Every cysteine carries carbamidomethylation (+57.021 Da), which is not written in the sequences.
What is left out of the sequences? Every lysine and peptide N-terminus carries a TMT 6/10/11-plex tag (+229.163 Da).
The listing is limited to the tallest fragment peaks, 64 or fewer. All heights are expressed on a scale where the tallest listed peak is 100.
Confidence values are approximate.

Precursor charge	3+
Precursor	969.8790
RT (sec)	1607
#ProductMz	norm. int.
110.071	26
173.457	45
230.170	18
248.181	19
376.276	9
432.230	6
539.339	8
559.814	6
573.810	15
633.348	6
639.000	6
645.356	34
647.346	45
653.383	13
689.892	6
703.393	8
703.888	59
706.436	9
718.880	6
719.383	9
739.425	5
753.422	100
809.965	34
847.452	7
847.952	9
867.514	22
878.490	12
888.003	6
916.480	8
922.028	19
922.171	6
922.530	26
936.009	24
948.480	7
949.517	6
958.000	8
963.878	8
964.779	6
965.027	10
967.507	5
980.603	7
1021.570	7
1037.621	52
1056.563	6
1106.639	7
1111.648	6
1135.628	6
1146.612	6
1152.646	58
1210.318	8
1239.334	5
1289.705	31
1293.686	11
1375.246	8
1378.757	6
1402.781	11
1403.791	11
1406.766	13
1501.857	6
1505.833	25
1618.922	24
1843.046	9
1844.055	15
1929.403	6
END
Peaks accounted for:
376.276 → y1
539.339 → y2
653.383 → y3
867.514 → y5
980.603 → y6
1037.621 → y7
1152.646 → y8
1289.705 → y9
645.356 → y9^2
1402.781 → y10
1501.857 → y11
432.230 → b2
1146.612 → b6
573.810 → b6^2
1293.686 → b7
647.346 → b7^2
1406.766 → b8
703.888 → b8^2
1505.833 → b9
753.422 → b9^2
1618.922 → b10
809.965 → b10^2
878.490 → b11^2
936.009 → b12^2
1135.628 → y8-NH3
963.878 → parent-H2O^3
110.071 → Imm-H
230.170 → whole tag
1403.791 → y10 iso1
Match: SDKNNEFIVIHN(+0.98)GIITNYK (confident, 99%)
Modified residues: deamidation on N12
Calculated monoisotopic mass: 2906.6110 Da
Mass error: +1.4 ppm
Bond coverage: 13 of 18
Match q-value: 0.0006
Protein: Glutamine--fructose-6-phosphate aminotransferase [isomerizing] 1 (GFPT1, Q06210)
Residues: 112-130
Organism: Homo sapiens
Observed mass: 2906.615 Da
Residues the ladder does not order: S1-D2, K3-E6, I15-T16

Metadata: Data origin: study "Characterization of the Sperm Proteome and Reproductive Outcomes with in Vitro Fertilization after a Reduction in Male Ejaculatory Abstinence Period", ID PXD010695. This one is from Homo sapiens. Proteins were subjected to digestion with trypsin. The mass spectrometer used was Orbitrap Fusion, with HCD as the fragmentation method.